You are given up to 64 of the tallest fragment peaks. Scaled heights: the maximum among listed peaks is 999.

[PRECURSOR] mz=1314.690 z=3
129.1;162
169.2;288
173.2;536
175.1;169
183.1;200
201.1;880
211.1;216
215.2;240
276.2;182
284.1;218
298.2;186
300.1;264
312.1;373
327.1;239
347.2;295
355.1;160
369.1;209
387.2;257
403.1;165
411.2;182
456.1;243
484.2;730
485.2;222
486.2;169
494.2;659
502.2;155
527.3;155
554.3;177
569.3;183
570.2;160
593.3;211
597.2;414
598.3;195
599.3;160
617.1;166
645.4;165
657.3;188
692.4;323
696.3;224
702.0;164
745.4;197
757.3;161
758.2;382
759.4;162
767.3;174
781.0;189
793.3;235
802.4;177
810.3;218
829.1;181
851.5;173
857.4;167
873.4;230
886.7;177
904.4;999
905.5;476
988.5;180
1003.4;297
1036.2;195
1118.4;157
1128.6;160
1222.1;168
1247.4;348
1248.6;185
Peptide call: SLVSDDKKDTGTIEIVAPLSGEIVNIEDVPDVVFAEK (prob. 0.99)
PTMs: none
Stretches of unproven order: S1-L2, T10-V16, A17-E27, P30-D31, E36-K37
Peak identities: {"904.4": "y8", "201.1": "b2", "484.2": "b5-H2O", "494.2": "y4", "173.2": "a2", "905.5": "y8 iso1", "1247.4": "y11 or b12", "692.4": "y6", "1003.4": "y9", "347.2": "y3", "300.1": "b3", "387.2": "b4", "873.4": "b8", "485.2": "b5-H2O iso1", "593.3": "y5", "369.1": "b4-H2O", "183.1": "b2-H2O", "745.4": "b7 or b14 2+", "276.2": "y2", "988.5": "b9", "851.5": "b16 2+", "617.1": "b6", "129.1": "y1-H2O", "1128.6": "b22 2+ or b11-H2O", "1118.4": "y10", "502.2": "b5"}

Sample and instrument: Sample from Salmonella phage SPN3US. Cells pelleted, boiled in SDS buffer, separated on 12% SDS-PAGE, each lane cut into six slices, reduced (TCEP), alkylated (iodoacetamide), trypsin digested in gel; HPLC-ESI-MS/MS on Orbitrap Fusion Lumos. Sample conditions: material: cells; medium: M9CA medium with glucose. The sample was digested using trypsin. Instrument used: Orbitrap Fusion Lumos. Fragment tolerance: 0.5 m/z.